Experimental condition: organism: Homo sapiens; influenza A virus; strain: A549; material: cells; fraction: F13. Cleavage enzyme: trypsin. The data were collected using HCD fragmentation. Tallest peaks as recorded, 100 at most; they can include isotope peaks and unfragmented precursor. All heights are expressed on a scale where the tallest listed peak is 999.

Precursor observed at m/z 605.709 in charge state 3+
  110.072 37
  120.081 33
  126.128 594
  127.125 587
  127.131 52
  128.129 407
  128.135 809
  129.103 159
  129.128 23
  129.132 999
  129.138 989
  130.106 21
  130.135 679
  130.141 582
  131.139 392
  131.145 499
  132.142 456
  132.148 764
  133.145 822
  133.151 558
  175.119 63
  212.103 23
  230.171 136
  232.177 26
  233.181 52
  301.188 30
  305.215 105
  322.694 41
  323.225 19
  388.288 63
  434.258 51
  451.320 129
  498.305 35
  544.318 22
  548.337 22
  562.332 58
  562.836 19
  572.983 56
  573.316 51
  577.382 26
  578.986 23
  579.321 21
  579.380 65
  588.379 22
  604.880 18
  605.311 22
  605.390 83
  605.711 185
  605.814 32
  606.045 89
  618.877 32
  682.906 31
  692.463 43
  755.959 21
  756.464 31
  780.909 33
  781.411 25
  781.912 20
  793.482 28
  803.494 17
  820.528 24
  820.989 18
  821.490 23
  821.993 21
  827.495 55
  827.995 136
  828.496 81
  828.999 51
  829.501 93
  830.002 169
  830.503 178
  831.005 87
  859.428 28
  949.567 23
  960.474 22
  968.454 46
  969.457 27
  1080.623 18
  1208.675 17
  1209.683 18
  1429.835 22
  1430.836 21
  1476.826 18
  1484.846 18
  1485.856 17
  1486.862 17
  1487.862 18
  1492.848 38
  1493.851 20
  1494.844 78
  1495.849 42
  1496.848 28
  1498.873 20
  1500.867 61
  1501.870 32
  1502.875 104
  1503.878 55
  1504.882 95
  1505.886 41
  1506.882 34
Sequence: [TMTpro]-EK[TMTpro]EQLQK[TMTpro] (firm)
Mods: a TMTpro tag on the N-terminus, a TMTpro tag on K2 and a TMTpro tag on K7
Bond coverage: 6 of 6
From protein: Golgin subfamily B member 1 (GOLGB1, Q14789)
Position in protein: 1172-1178
Precursor neutral mass: 1814.105 Da
Order not shown by the fragments: none
Identified fragments:
126.128: tag reporter
127.125: tag reporter
127.131: tag reporter
128.129: tag reporter
128.135: tag reporter
129.128: tag reporter
129.132: tag reporter
129.138: tag reporter
130.135: tag reporter
130.141: tag reporter
131.139: tag reporter
131.145: tag reporter
132.142: tag reporter
132.148: tag reporter
133.145: tag reporter
133.151: tag reporter
305.215: intact tag
434.258: b1
451.320: y1
498.305: b3 2+
562.332: b4 2+
562.836: b4 2+ iso1
579.380: y2
605.711: parent 3+
606.045: parent 3+ iso1
618.877: b5 2+
682.906: b6 2+
692.463: y3
803.494: y4-NH3
820.528: y4
949.567: y5